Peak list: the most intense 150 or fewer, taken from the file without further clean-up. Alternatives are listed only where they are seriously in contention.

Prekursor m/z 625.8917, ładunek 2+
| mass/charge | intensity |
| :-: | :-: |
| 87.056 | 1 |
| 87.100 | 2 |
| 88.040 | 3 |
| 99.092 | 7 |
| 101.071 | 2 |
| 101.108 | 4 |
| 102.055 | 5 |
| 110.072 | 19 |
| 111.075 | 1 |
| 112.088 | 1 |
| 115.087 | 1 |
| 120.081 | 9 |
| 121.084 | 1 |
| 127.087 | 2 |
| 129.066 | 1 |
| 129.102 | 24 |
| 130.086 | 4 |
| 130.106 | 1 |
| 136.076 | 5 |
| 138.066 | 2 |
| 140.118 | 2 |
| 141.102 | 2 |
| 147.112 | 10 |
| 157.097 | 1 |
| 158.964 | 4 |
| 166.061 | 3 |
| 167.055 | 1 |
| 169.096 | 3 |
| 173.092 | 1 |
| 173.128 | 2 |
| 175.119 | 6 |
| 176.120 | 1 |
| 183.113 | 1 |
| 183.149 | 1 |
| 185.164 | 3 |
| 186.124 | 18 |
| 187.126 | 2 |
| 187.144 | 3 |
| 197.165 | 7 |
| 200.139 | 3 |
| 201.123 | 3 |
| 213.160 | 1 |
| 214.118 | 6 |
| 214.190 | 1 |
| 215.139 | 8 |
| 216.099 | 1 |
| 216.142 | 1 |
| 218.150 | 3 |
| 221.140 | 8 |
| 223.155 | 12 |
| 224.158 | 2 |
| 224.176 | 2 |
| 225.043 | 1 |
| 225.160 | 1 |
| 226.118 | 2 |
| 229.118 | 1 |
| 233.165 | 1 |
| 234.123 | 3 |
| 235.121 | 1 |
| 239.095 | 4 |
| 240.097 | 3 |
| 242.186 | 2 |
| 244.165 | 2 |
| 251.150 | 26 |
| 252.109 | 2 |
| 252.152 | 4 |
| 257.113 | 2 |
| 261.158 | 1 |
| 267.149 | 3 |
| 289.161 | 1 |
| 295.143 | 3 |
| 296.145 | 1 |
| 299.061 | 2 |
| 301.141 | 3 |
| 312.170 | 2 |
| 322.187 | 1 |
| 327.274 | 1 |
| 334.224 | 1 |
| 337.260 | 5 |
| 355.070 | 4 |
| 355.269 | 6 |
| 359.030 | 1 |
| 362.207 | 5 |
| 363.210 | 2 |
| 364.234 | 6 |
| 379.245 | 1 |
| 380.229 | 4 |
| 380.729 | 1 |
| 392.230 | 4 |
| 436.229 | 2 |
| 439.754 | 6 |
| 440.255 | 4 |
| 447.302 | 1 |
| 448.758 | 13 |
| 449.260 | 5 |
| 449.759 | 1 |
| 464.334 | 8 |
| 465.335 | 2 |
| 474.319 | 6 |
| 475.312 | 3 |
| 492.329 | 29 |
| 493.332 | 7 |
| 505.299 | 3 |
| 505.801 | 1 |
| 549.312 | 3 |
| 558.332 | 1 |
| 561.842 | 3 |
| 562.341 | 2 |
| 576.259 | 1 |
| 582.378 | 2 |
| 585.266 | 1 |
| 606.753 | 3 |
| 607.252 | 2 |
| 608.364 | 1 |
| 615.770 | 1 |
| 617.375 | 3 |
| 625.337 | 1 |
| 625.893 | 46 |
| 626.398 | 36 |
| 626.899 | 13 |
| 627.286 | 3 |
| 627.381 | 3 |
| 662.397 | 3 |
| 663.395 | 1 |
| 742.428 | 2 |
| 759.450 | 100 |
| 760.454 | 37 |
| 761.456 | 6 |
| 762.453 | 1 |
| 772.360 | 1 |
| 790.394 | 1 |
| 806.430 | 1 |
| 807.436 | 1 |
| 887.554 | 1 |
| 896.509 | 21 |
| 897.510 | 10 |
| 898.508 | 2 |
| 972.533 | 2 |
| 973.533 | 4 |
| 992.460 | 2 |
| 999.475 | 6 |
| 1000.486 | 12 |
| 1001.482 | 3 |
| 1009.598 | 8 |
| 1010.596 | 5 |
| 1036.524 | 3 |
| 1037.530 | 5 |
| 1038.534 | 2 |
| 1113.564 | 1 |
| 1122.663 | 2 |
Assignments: 175.119 (y1 +R), 289.161 (y3 +GG), 436.229 (y4 +F), 549.312 (y5 +L), 662.397 (y6 +I), 759.450 (y7 +P), 380.229 (y7 2+), 896.509 (y8 +H), 448.758 (y8 2+), 1009.598 (y9 +L), 505.299 (y9 2+), 561.842 (y10 2+ +L), 242.186 (b2 +KL), 355.269 (b3 +L), 492.329 (b4 +H), 742.428 (y7-NH3), 224.176 (b2-H2O), 337.260 (b3-H2O), 474.319 (b4-H2O), 101.108 (a1), 214.190 (a2), 327.274 (a3), 464.334 (a4), 617.375 (precursor-NH3 2+), 625.893 (precursor 2+), 223.155 (internal-LH-CO), 233.165 (internal-LF-CO), 235.121 (internal-HP), 251.150 (internal-LH), 261.158 (internal-LF), 364.234 (internal-LLH), 110.072 (immonium H), 112.088 (immonium R-NH3), 120.081 (immonium F), 111.075 (immonium H iso1), 121.084 (immonium F iso1), 176.120 (y1 iso1), 224.158 (internal-LH-CO iso1), 225.160 (internal-LH-CO iso2), 252.152 (internal-LH iso1), 380.729 (y7 2+ iso1), 449.260 (y8 2+ iso1), 449.759 (y8 2+ iso2), 465.335 (a4 iso1), 493.332 (b4 iso1), 505.801 (y9 2+ iso1), 562.341 (y10 2+ iso1), 626.398 (precursor 2+ iso1), 626.899 (precursor 2+ iso2), 663.395 (y6 iso1), 760.454 (y7 iso1), 761.456 (y7 iso2), 762.453 (y7 iso3), 897.510 (y8 iso1), 898.508 (y8 iso2), 1010.596 (y9 iso1)
Ranking:
- KLLHPILFGGR [very strong]
PTMs: none | Chemical formula: C60H99N17O12 | Calculated monoisotopic mass: 1249.7659 Da | Explained intensity: 63% | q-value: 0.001 | Peptide ends: one end was not made by the enzyme | Order not shown by the fragments: none

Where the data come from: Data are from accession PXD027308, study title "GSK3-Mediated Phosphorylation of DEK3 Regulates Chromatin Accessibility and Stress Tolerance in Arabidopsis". The sample analysed here came from Arabidopsis thaliana. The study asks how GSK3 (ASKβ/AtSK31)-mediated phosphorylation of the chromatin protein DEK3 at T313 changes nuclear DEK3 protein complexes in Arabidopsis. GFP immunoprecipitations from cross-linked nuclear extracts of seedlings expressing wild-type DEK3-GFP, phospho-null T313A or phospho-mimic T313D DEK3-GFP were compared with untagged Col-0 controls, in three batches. Recorded for this sample: material: seedling nuclei; time: 10 days old; genotype: DEK3 T313D-GFP (phospho-mimic); treatment: GFP immunoprecipitation; extract: anti-GFP pull-down of cross-linked nuclear extract. The protease here was trypsin. Fragmentation: HCD; instrument: Q Exactive.